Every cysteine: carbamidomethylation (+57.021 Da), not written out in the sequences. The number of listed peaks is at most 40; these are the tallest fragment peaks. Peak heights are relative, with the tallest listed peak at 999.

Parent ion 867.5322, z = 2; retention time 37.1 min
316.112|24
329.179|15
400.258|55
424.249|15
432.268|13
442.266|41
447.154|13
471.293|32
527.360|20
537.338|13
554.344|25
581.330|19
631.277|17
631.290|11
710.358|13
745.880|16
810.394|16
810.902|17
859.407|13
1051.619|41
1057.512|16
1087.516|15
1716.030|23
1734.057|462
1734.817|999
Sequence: LLSQLKPN[Deamidated]GVLVAPVGK
Posterior probability: 60%
Fragment annotation: 1734.057 -> precursor, 400.258 -> y4, 1051.619 -> b10, 442.266 -> b4, 471.293 -> y5, 424.249 -> b4-H2O, 537.338 -> b5-H2O

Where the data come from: The sample is from Caulobacter vibrioides NA1000. Sample conditions: strain: NA1000; material: whole cells. Digestion was done with trypsin. These spectra were measured on timsTOF Pro.